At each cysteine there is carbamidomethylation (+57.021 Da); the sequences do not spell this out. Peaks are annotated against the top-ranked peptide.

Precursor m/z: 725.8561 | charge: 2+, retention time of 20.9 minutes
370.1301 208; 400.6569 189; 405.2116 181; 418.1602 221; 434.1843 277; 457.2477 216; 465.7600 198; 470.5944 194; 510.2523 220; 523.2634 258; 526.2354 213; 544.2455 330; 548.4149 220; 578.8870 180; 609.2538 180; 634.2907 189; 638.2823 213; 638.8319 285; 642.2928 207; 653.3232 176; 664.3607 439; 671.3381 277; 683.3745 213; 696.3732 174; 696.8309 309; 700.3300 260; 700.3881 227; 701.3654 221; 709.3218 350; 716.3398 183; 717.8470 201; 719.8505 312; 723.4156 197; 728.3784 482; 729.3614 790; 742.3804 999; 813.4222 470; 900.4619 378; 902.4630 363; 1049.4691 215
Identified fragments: 671.3381 (y5); 742.3804 (y6 +A); 813.4222 (y7 +A); 638.2823 (b5); 709.3218 (b6 +A); 653.3232 (y5-H2O)
Proposed peptide: DQHKEAASVYFR [high]
Chemical formula: C64H95N19O20; Calculated monoisotopic mass: 1449.7001 Da; Precursor error: -1.7 ppm; Explained intensity: 22%; Stretches of unproven order: D1-E5, S8-R12

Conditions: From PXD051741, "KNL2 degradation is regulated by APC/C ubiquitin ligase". In terms of species, the sample is from Arabidopsis thaliana. Experimental condition: extract: IgG bead affinity purification, in-gel tryptic digest. Protein digestion was performed with trypsin. The data come from maXis.